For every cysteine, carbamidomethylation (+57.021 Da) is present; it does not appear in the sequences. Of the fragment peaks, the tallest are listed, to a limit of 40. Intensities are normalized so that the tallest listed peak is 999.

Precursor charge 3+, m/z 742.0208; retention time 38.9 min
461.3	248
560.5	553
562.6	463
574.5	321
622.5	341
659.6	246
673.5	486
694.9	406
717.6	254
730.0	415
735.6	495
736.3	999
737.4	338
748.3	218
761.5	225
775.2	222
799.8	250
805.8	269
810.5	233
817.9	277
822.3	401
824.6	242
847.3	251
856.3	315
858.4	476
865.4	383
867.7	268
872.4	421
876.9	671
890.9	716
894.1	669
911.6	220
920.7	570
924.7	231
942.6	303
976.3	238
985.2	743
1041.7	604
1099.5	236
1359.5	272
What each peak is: 736.3 precursor-18^3, 985.2 y16^2, 1041.7 y17^2, 920.7 y15^2, 562.6 y9^2, 694.9 y17^3, 865.4 y7, 574.5 y5, 1359.5 b12, 805.8 y13^2, 867.7 b15-18^2, 911.6 y15-18^2 or b16^2, 748.3 y12^2
Plausible peptides:
1) AALENDDRSEEEKYTAVQR (0.99)
Modified residues: none; Calculated monoisotopic mass: 2223.0404 Da; Explained intensity: 37%; Bond coverage: 8 of 18; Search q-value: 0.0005; Protein match: Ataxin-2 isoform X1 (ATXN2, A0ABM5F221); Residues: 335-353; Taxon: Pogona vitticeps; Order not shown by the fragments: N5-D6, R8-E10, K13-Y14, T15-R19

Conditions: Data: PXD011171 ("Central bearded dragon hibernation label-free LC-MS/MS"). Material from Pogona vitticeps was analysed. Proteolysis: trypsin. Which instrument? Orbitrap Fusion Lumos. Fragment m/z values are accurate only to about 0.5.